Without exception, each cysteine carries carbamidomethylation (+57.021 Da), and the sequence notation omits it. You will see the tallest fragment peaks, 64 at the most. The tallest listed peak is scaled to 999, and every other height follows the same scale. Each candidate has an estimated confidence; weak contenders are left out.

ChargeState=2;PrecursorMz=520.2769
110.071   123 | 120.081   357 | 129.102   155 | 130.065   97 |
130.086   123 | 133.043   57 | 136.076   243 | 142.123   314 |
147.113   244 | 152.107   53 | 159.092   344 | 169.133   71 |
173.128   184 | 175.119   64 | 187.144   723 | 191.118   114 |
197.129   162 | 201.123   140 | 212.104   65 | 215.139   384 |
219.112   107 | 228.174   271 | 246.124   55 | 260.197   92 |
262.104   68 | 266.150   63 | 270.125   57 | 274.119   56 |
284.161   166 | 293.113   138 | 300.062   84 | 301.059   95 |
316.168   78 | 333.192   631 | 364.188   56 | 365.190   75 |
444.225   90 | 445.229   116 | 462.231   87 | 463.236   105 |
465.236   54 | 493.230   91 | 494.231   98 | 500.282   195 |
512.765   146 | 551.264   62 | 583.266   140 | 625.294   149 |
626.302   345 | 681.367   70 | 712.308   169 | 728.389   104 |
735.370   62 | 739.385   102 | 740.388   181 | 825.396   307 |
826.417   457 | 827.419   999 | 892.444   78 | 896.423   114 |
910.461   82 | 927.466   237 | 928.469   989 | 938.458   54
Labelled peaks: 129.102 is y1-H2O, 130.086 is y1-NH3, 136.076 is imm. Y, 147.113 is y1, 159.092 is imm. W, 187.144 is a2, 197.129 is b2-H2O, 215.139 is b2, 284.161 is b3-H2O, 316.168 is y2-NH3, 333.192 is y2, 364.188 is SIY internal, 444.225 is y3-H2O, 462.231 is y3, 465.236 is TSIY internal, 493.230 is SIYE internal, 625.294 is y4
Plausible peptides:
1. ITSIYEWK (0.99)
Modified residues: none | Monoisotopic mass: 1038.5386 Da | Mass error: +0.6 ppm | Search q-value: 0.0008 | Measured neutral mass: 1038.539 Da

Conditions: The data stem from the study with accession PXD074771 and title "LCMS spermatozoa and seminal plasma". The sample was obtained from Equus caballus. The sample: material: seminal plasma. Proteolysis was carried out with trypsin. Note that the data were acquired on Q Exactive HF with HCD fragmentation.